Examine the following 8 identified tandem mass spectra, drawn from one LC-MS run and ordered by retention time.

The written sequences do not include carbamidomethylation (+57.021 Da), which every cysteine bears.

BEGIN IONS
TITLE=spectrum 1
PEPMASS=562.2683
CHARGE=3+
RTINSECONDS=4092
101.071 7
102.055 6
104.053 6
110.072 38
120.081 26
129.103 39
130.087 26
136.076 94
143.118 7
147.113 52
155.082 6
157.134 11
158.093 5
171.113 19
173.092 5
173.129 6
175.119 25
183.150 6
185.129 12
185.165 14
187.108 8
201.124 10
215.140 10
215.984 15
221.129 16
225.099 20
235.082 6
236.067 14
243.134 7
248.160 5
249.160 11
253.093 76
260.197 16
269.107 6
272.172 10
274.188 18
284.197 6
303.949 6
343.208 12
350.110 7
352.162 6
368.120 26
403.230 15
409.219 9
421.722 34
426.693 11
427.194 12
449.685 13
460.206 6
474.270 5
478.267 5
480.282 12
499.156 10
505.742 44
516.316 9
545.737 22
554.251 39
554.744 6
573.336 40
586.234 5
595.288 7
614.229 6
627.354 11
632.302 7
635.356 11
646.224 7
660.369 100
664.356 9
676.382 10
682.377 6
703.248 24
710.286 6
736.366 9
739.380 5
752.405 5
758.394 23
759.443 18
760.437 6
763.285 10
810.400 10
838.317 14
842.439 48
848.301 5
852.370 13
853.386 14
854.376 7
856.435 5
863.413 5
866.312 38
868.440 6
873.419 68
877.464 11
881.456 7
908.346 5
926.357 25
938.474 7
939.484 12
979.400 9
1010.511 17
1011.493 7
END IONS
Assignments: y1 +R at 175.119, y2 +V at 274.188, y3 +E at 403.230, y4 +L at 516.316, y5 +G at 573.336, y6 +S at 660.369, y7 +V at 759.443, b3^2 +TDK at 173.092, b4 +D at 460.206, b8 at 926.357, y1-NH3 at 158.093, b8-H2O at 908.346, E immonium at 102.055, M immonium at 104.053, Y immonium at 136.076
Suggested sequence: TDKDMDGYVSGLEVR (confidence 99%)
Precursor error: +3.4 ppm | Source protein: Epidermal growth factor receptor substrate 15 (Eps15, P42567) | Order not fixed by the main ion series: T1-K3, M5-Y8
Probably mixed in: DHDMFGYIK (2+, m/z 563.25): y1 at 147.113, b2 at 253.093, y2 at 260.197, b3 at 368.120, y4 at 480.282, y5 at 627.354, b6 at 703.248, y6 at 758.394, b7 at 866.312, y7 at 873.419, b8 at 979.400

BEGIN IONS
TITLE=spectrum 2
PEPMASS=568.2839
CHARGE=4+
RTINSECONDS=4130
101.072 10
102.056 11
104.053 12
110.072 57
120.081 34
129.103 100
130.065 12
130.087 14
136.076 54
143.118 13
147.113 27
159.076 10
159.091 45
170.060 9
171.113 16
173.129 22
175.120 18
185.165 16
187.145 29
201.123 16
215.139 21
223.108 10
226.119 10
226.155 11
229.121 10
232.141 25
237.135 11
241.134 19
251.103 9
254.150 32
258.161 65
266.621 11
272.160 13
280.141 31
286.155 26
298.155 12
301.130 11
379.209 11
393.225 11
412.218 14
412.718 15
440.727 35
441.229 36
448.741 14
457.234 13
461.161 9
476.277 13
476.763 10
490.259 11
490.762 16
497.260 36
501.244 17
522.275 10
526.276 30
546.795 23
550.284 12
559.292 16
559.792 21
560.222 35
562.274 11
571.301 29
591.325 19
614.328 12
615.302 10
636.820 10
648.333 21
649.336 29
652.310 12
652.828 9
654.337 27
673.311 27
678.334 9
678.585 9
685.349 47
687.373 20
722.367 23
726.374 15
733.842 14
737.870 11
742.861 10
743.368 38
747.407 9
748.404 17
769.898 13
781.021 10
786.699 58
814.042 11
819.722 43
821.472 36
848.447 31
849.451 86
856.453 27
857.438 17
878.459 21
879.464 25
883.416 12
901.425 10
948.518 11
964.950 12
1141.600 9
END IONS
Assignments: y1 +K at 147.113, y6 at 687.373, y11 at 1141.600, y11^2 at 571.301, y12^2 +M at 636.820, y13^2 +P at 685.349, y13^3 at 457.234, y14^2 +D at 742.861, b2 +HY at 301.130, b3 +C at 461.161, b4 +V at 560.222, b5 +I at 673.311, b7 +LD at 901.425, y1-H2O at 129.103, y1-NH3 at 130.087, b7-H2O at 883.416, Q immonium at 101.072, M immonium at 104.053, H immonium at 110.072, Y immonium at 136.076
Suggested sequence: HYCVILDPMGPDGKNQLGQK (confidence 99%)
Precursor error: +3.6 ppm | Source protein: Major vault protein (Mvp, Q9EQK5) | Order not fixed by the main ion series: H1-Y2, G10-K14, N15-Q19

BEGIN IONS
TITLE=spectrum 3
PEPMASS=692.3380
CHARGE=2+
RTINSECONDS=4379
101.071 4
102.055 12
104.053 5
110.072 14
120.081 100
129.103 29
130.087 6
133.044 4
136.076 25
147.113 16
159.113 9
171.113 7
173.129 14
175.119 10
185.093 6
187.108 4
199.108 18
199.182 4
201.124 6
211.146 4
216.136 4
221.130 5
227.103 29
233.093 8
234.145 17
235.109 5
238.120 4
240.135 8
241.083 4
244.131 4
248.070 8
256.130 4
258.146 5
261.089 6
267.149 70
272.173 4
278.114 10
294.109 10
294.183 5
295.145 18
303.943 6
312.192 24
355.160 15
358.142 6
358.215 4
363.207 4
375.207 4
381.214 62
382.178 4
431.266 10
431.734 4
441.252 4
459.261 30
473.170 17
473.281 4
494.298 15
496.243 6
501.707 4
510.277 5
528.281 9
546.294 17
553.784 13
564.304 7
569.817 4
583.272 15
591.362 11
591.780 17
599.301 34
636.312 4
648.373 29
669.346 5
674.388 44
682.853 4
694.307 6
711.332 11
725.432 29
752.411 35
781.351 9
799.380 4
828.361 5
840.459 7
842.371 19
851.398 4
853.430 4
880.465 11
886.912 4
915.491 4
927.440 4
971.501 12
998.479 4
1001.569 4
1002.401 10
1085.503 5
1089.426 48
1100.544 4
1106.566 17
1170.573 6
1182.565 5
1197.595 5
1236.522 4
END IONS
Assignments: y1 +R at 175.119, y6 at 752.411, y7 +Q at 880.465, y9 +PE at 1106.566, y9^2 at 553.784, b2 +YN at 278.114, b2-NH3 at 261.089, b3-NH3 at 358.142, Q immonium at 101.071, E immonium at 102.055, F immonium at 120.081, Y immonium at 136.076
Suggested sequence: YNPEQPIYFGR (confidence 90%)
Precursor error: -0.3 ppm | Source protein: Glycoprotein-N-acetylgalactosamine 3-beta-galactosyltransferase 1 (C1galt1, Q9JJ06) | Order not fixed by the main ion series: Y1-N2, P3-E4, P6-G10
Probably mixed in: FFSCMQSDFSK (2+, m/z 692.29): y1 at 147.113, y2 at 234.145, b2 at 295.145, y3 at 381.214, b3 at 382.178, y4 at 496.243, y5 at 583.272, y6 at 711.332, y7 at 842.371, y8 at 1002.401

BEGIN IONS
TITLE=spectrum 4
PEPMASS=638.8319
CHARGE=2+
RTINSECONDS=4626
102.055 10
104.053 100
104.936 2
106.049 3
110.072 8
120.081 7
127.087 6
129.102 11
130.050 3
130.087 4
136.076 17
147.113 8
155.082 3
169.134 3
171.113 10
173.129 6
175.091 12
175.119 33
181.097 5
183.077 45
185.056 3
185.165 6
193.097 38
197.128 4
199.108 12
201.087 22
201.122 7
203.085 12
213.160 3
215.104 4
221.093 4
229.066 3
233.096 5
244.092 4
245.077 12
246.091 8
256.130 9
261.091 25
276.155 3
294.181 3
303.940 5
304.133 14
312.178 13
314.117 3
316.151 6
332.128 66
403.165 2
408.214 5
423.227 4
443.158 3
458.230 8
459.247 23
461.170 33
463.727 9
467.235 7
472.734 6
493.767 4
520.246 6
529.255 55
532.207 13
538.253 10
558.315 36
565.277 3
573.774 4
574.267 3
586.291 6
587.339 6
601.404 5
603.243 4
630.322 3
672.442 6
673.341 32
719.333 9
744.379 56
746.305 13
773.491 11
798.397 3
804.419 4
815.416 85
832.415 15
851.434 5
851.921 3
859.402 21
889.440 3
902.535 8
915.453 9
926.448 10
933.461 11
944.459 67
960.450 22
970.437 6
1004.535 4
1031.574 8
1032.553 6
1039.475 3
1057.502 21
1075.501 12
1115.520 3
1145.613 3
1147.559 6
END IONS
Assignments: y1 +R at 175.119, y5 at 601.404, y6 +A at 672.442, y7 +T at 773.491, y8 +E at 902.535, y9 +E at 1031.574, y10 +N at 1145.613, b2 +MN at 246.091, b2-NH3 at 229.066, p-NH3^2 at 630.322, E immonium at 102.055, M immonium at 104.053
Suggested sequence: MNEETASLLLR (confidence 90%)
Precursor error: -0.0 ppm | Order not fixed by the main ion series: S7-L10
Probably mixed in: GYPTICYFEK (2+, m/z 639.30): y1 at 147.113, b2 at 221.093, y2 at 276.155, y3 at 423.227, y4 at 586.291, y6 at 859.402, y7 at 960.450, y8 at 1057.502

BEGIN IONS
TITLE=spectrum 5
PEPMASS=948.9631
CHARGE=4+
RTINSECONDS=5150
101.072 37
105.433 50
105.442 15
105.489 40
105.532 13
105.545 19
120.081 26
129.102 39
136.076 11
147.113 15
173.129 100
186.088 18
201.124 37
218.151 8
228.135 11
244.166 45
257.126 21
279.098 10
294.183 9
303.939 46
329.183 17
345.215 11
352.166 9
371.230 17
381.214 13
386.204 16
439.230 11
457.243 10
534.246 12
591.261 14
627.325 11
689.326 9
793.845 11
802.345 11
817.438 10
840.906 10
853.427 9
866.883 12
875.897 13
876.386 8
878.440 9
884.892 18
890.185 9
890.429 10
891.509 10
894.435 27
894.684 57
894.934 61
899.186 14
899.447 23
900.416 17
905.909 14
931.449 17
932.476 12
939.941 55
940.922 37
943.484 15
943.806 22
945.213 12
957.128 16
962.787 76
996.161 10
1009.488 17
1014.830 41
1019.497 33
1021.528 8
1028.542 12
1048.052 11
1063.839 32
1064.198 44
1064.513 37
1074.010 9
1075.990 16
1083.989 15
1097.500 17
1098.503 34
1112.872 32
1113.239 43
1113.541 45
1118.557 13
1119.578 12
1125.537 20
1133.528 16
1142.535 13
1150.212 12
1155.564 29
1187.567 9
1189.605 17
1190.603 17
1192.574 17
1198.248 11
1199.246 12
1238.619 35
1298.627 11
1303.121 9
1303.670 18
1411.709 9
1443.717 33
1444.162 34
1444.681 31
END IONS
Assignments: y1 +K at 147.113, y2 +P at 244.166, y3 +T at 345.215, y9 at 1028.542, y18^2 at 1009.488, y19^2 +E at 1074.010, y20^2 +H at 1142.535, y25^3 at 962.787, y27^3 +GV at 1014.830, y28^3 +F at 1063.839, y29^3 +F at 1112.872, y31^3 +GA at 1155.564, y32^3 +Q at 1198.248, b2 +TV at 201.124, b3 +Q at 329.183, b4 +G at 386.204, b5 +A at 457.243, b20^2 at 1125.537, b31^3 at 1150.212, y1-H2O at 129.102, y20-H2O^2 at 1133.528, b5-H2O at 439.230, a2 at 173.129, internal QGA at 257.126, internal FFG at 352.166, Q immonium at 101.072, F immonium at 120.081, Y immonium at 136.076
Suggested sequence: TVQGAFFGVPVYKDHENCISGEDITHNGIVYTPK (confidence 90%)
Precursor error: -0.5 ppm | Source protein: Pregnancy zone protein (Pzp, Q61838) | Order not fixed by the main ion series: T1-V2, G8-V9, P10-D14, N17-S20, G21-T25, H26-Y31
Probably mixed in: GGSFSGTLAVSDGLLSGNEK (2+, m/z 948.48): y8 at 817.438, y9 at 932.476, y10 at 1019.497, y12 at 1189.605

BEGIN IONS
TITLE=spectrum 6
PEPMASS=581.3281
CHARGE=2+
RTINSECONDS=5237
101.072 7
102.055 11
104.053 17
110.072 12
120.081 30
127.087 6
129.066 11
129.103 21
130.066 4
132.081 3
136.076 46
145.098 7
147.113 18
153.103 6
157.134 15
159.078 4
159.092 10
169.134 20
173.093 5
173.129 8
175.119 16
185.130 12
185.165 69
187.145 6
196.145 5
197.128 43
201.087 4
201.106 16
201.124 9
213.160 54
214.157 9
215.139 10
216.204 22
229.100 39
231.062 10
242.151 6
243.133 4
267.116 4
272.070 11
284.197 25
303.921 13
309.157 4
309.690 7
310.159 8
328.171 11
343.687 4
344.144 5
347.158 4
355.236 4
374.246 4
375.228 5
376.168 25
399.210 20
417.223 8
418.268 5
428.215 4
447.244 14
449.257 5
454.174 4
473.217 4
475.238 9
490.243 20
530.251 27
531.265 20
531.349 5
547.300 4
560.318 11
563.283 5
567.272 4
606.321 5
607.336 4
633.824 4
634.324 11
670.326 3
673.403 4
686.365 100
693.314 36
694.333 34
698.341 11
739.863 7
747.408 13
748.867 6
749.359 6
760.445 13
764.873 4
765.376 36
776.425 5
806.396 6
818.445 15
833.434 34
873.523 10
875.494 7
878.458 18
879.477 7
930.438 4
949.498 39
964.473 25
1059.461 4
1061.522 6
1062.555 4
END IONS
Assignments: y1 +K at 147.113, y3 +VE at 375.228, y4 +D at 490.243, y6 +GF at 694.333, y7 +A at 765.376, y8 +L at 878.458, y9 +A at 949.498, b2 +VL at 213.160, b3 +A at 284.197, y1-H2O at 129.103, y4-NH3 at 473.217, y5-H2O^2 at 310.159, a2 at 185.165, internal LAG at 242.151, internal DVE at 344.144, E immonium at 102.055, F immonium at 120.081
Suggested sequence: VLALAGFDVEK (confidence 99%)
Precursor error: -2.1 ppm | Source protein: Protein LZIC (Lzic, Q8K3C3) | Order not fixed by the main ion series: V1-L2, G6-F7, V9-E10
Probably mixed in: VPMFPVPMSR (2+, m/z 580.80): y1 at 175.119, b2 at 197.128, b3 at 328.171, b4 at 475.238, y6 at 686.365, y7 at 833.434, y8 at 964.473, y9 at 1061.522

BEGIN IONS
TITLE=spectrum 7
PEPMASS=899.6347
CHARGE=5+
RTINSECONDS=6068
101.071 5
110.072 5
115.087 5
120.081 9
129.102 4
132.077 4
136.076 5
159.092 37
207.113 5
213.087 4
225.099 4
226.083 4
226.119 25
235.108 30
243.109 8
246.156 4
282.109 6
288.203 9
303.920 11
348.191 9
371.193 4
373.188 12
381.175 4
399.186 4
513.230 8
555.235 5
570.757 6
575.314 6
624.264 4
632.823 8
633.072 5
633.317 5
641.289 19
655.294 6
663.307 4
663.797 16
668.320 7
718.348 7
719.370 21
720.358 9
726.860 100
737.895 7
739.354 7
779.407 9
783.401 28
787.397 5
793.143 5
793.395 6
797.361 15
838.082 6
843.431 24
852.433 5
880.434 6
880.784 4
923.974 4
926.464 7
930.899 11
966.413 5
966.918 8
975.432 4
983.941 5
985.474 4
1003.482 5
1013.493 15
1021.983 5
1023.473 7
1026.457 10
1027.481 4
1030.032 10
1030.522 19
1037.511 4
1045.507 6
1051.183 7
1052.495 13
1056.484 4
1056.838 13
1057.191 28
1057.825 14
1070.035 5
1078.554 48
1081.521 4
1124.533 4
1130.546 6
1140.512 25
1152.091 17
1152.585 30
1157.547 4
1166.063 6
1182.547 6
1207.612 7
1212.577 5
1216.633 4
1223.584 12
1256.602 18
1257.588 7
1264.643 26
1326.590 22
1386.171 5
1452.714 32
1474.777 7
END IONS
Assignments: y17^2 at 1030.032, y18^2 +P at 1078.554, y18^3 at 719.370, y19^2 +F at 1152.091, y21^2 +PQ at 1264.643, y21^3 at 843.431, b2 +HS at 225.099, b5 +GLC at 555.235, b6 +L at 668.320, b7 +E at 797.361, b7^2 at 399.186, b9 +TQ at 1026.457, b10 +N at 1140.512, b10^2 at 570.757, b11 +W at 1326.590, b11^2 at 663.797, b17^2 at 983.941, y1-H2O at 129.102, y14-H2O^2 at 880.434, y18-NH3^2 at 1070.035, y20-NH3^2 at 1207.612, b11-NH3^2 at 655.294, b17-NH3^2 at 975.432, b18-H2O^2 at 1023.473, internal PQF at 373.188, internal PDSVN at 513.230, internal PDSVNQ at 641.289, Q immonium at 101.071, H immonium at 110.072, F immonium at 120.081, Y immonium at 136.076, W immonium at 159.092, y19^2 13C at 1152.585
Suggested sequence: HSGLCLETQNWPDSVNQPQFPPALLRPGEEYNHTTWFK (confidence 90%)
Precursor error: +1.9 ppm | Source protein: Galactose mutarotase (Galm, Q8K157) | Order not fixed by the main ion series: H1-S2, G3-C5, T8-Q9, P12-Q17, P18-Q19, P22-K38
Probably mixed in: AYLPVNESFGFTADLR (2+, m/z 900.45): b2 at 235.108, y2 at 288.203, b3 at 348.191, y5 at 575.314, y7 at 779.407, b7 at 787.397, y13 at 1452.714

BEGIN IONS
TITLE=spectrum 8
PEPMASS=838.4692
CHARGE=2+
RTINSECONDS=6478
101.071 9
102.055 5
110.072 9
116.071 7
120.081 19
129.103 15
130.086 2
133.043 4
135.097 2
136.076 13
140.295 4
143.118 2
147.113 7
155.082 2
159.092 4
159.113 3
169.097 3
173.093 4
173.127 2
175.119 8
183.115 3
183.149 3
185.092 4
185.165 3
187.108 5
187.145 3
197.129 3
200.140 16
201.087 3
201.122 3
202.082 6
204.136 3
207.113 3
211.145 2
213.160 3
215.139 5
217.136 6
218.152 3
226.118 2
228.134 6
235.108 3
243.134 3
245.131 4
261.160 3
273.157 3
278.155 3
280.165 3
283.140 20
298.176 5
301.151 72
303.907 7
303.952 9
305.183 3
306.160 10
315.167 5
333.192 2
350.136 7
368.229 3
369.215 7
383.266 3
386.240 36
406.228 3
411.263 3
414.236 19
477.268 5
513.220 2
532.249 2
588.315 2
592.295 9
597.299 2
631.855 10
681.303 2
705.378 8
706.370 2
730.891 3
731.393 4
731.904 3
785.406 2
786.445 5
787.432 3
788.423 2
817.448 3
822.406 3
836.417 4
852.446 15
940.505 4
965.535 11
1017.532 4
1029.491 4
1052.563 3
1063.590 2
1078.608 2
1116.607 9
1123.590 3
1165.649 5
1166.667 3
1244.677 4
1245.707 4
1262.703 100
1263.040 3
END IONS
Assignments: y1 +K at 147.113, y2 +G at 204.136, y3 +T at 305.183, y4 +T at 406.228, y5 +A at 477.268, y6 +D at 592.295, y7 +L at 705.378, y8 +F at 852.446, y9 +I at 965.535, y10 +L at 1078.608, y11 +S at 1165.649, y12 +P at 1262.703, y12^2 at 631.855, b2 +VS at 187.108, b3 +N at 301.151, b4 +I at 414.236, y1-H2O at 129.103, y1-NH3 at 130.086, b2-H2O at 169.097, b3-H2O at 283.140, a2 at 159.113, a3 at 273.157, a4 at 386.240, internal AT-H2O at 155.082, internal AT at 173.093, internal SL-CO at 173.127, internal SL-H2O at 183.115, internal IP-CO at 183.149, internal PS at 185.092, internal NI-CO at 200.140, internal SL at 201.122, internal SN at 202.082, internal IP at 211.145, internal NI at 228.134, internal IF at 261.160, internal IPS-H2O at 280.165, internal IPS at 298.176, internal SNI at 315.167, internal IPSL at 411.263, F immonium at 120.081
Suggested sequence: VSNIPSLIFLDATTGK (confidence 99%)
Precursor error: +2.7 ppm | Source protein: Nucleoredoxin (Nxn, P97346) | Order not fixed by the main ion series: V1-S2

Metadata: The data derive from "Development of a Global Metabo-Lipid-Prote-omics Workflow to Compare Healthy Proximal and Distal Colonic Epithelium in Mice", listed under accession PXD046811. The sample was obtained from Mus musculus. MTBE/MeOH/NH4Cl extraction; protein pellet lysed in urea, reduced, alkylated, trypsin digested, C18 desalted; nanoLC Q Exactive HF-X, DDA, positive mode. Conditions of this sample: genotype: wild type; health: healthy. Enzyme: trypsin. The fragmentation method was HCD, and the measurements were made on Q Exactive HF-X.